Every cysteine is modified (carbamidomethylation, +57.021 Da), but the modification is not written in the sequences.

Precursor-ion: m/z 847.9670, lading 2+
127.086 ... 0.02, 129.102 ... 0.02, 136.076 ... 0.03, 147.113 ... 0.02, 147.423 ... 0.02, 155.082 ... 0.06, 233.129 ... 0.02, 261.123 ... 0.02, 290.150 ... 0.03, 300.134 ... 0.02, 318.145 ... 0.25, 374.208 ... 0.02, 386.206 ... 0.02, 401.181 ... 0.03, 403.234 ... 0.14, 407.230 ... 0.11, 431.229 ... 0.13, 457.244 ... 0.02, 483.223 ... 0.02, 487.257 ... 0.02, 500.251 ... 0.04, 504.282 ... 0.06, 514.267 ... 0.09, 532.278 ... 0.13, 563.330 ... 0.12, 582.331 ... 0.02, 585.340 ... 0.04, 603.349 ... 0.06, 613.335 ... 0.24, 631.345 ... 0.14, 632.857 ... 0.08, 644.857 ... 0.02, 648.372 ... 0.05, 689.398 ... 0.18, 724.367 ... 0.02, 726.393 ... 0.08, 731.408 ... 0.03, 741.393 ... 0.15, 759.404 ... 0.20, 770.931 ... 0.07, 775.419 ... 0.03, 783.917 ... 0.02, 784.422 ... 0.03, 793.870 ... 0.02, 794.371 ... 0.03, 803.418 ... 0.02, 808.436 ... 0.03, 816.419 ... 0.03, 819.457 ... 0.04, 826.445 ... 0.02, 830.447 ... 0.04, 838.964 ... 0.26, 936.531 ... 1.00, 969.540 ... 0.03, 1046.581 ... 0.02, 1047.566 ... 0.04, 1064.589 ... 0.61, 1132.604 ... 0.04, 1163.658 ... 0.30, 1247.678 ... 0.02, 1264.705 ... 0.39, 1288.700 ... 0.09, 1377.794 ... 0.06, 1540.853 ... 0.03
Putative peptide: GPYLTVQPLYRPYK, probability 0.99
Modified residues: none
Bonds covered: 11 of 13
Measured neutral mass: 1693.919 Da
Matched peaks: 147.113 is y1, 407.230 is y3, 563.330 is y4, 726.393 is y5, 936.531 is y7, 1064.589 is y8, 1163.658 is y9, 582.331 is y9^2, 1264.705 is y10, 632.857 is y10^2, 1377.794 is y11, 689.398 is y11^2, 1540.853 is y12, 770.931 is y12^2, 819.457 is y13^2, 155.082 is b2, 318.145 is b3, 431.229 is b4, 532.278 is b5, 631.345 is b6, 759.404 is b7, 969.540 is b9, 1132.604 is b10, 1288.700 is b11, 644.857 is b11^2, 129.102 is y1-H2O, 1047.566 is y8-NH3, 1247.678 is y10-NH3, 300.134 is b3-H2O, 514.267 is b5-H2O, 613.335 is b6-H2O, 741.393 is b7-H2O, 127.086 is a2, 290.150 is a3, 403.234 is a4, 504.282 is a5, 603.349 is a6, 731.408 is a7, 838.964 is p-H2O^2, 233.129 is internal-PY-CO, 261.123 is internal-PY, 374.208 is internal-PYL, 136.076 is imm Y

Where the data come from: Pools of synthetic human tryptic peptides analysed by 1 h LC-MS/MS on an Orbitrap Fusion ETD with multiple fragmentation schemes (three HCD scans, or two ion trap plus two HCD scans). The sample: run type: standard. Dissociation method: HCD. Origin: chemical peptide synthesis.